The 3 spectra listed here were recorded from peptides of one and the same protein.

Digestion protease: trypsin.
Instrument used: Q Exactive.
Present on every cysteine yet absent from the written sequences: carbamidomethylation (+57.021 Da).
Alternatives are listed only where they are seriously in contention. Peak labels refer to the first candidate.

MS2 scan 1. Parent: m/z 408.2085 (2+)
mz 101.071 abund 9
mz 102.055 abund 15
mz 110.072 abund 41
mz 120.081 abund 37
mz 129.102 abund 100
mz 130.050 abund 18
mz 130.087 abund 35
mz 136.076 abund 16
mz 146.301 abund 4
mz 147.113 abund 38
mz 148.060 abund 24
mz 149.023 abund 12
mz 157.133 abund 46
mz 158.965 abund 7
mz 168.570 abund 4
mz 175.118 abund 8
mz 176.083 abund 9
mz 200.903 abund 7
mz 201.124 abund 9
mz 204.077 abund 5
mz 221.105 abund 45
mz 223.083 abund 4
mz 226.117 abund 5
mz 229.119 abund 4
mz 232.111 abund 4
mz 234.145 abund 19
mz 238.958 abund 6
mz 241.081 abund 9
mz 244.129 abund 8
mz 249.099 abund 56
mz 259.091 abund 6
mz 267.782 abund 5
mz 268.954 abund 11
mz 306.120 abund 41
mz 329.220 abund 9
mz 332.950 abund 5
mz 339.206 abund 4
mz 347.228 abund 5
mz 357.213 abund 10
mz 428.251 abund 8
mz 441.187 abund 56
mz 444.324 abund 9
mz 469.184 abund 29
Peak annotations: y1 = 147.113, y2 = 234.145, y3 = 347.228, b2 = 249.099, b3 = 306.120, b4 = 469.184, y1-H2O = 129.102, y1-NH3 = 130.087, y3-H2O = 329.220, a2 = 221.105, a4 = 441.187, internal LS = 201.124, imm. Q = 101.071, imm. H = 110.072, imm. Y = 136.076
Proposed peptide: [-17.0265]-QHGYLSK
Chance of being right: 95%

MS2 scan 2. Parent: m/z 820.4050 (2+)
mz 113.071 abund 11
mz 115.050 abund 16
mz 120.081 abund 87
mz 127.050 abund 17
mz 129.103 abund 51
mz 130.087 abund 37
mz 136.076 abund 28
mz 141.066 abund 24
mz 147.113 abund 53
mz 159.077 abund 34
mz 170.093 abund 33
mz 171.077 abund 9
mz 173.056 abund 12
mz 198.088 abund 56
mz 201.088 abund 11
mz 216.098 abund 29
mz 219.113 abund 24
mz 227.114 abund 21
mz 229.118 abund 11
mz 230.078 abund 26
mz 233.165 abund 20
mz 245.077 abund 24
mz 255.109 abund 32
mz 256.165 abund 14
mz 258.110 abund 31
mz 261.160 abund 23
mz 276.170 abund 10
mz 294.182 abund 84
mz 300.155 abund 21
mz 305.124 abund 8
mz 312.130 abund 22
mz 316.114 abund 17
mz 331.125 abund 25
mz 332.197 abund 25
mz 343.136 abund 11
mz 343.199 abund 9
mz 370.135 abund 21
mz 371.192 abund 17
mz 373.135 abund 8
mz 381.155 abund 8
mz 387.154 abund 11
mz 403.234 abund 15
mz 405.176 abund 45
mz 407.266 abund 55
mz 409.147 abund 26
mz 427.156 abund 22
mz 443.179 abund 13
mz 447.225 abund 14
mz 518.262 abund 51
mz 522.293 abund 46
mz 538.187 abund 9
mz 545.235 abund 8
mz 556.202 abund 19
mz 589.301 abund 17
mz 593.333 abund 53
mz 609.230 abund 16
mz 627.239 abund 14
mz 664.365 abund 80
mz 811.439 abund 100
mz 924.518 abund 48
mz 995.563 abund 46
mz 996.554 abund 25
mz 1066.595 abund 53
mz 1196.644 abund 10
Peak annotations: y1 = 147.113, y2 = 294.182, y3 = 407.266, y4 = 522.293, y5 = 593.333, y6 = 664.365, y7 = 811.439, y8 = 924.518, y9 = 995.563, y10 = 1066.595, b2 = 115.050, b3 = 216.098, y1-H2O = 129.103, y1-NH3 = 130.087, y2-H2O = 276.170, b3-H2O = 198.088, b4-H2O = 255.109, b5-H2O = 312.130, b6-H2O = 427.156, b7-H2O = 556.202, b8-H2O = 627.239, internal GT-H2O = 141.066, internal GT = 159.077, internal GD = 173.056, internal EA = 201.088, internal FA = 219.113, internal DL = 229.118, internal GGD = 230.078, internal LF-CO = 233.165, internal DE = 245.077, internal AAL = 256.165, internal AAD = 258.110, internal LF = 261.160, internal ADL = 300.155, internal DEA = 316.114, internal TGGD = 331.125, internal ALF = 332.197, internal AADL = 371.192, internal GDEA = 373.135, internal DEAA = 387.154, internal AALF = 403.234, internal FAAD = 405.176, internal ADLF = 447.225, imm. F = 120.081
Proposed peptide: GGTGGDEAALFAADLFK
Chance of being right: 99%

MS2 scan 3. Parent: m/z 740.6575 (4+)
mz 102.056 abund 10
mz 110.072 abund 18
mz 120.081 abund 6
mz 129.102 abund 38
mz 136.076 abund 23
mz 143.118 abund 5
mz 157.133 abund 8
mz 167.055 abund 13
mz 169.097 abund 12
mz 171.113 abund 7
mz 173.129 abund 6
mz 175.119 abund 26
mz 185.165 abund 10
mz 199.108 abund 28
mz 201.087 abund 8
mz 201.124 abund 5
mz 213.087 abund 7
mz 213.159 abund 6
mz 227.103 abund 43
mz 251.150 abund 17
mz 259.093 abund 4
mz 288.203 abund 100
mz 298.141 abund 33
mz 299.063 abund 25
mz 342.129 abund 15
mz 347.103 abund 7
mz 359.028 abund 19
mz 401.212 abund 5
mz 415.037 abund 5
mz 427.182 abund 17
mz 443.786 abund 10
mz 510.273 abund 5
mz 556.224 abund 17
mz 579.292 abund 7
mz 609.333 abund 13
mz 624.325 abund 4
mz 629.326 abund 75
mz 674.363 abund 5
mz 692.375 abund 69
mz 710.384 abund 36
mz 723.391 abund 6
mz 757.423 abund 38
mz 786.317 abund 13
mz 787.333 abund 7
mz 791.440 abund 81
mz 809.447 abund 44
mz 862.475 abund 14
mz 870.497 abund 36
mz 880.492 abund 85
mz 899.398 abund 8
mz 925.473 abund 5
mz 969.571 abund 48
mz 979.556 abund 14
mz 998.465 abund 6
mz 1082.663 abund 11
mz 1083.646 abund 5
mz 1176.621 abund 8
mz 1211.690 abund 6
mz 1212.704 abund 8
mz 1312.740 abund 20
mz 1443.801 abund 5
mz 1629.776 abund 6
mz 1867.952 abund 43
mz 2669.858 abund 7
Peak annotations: y1 = 175.119, y2 = 288.203, y5 = 629.326, y6 = 757.423, y7 = 870.497, y8 = 969.571, y9 = 1082.663, y10 = 1211.690, y11 = 1312.740, y16 = 1867.952, b2 = 251.150, b5 = 510.273, b6 = 609.333, b7 = 710.384, b8 = 809.447, b9 = 880.492, b10 = 979.556, y16-H2O++ = 925.473, b7-H2O = 692.375, b8-H2O = 791.440, b9-H2O = 862.475, internal AV-CO = 143.118, internal AV = 171.113, internal VT-CO = 173.129, internal VL-CO = 185.165, internal PE-CO = 199.108, internal EA = 201.087, internal VT = 201.124, internal VL = 213.159, internal PE = 227.103, internal EE = 259.093, internal PEA = 298.141, internal PED = 342.129, internal PEAE = 427.182, internal PEAEE = 556.224, imm. E = 102.056, imm. H = 110.072, y10 isotope = 1212.704
Proposed peptide: IHTSAVTVAVLPEAEETEIVIKPEDLR
Chance of being right: 99%

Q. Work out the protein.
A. Peptide chain release factor 1 (prfA, A0A0B7H235, Treponema phagedenis).

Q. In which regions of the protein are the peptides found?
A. QHGYLSK (38-44), GGTGGDEAALFAADLFK (117-133), IHTSAVTVAVLPEAEETEIVIKPEDLR (196-222).

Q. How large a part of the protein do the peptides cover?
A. 14% coverage, from 51 of 357 residues.